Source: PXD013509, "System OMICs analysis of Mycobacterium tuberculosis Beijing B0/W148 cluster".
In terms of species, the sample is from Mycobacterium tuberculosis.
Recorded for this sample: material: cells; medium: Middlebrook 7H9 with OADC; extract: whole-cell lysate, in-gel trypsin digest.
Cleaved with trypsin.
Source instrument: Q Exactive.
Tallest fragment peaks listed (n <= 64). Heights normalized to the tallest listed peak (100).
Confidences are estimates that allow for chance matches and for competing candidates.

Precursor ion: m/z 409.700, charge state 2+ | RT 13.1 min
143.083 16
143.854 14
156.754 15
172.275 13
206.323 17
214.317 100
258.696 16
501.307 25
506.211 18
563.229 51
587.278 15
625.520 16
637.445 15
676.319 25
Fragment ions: 506.211 y4, 563.229 y5, 676.319 y6, 143.083 b2
Putative peptide: AALGGNC[Carbamidomethyl]R, fairly confident, 90%
Modified residues: carbamidomethylation on C7 | Elemental formula: C31H55N13O11S | Theoretical neutral mass: 817.3865 Da | Cleavages seen: 3 of 7 | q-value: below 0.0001 | Protein match: Long-chain-fatty-acid--CoA ligase FadD15 (fadD15, O53521) | Protein positions: 340-347 | Taxon: Mycobacterium tuberculosis | Neutral mass: 817.385 Da | Order not fixed by the main ion series: G5-R8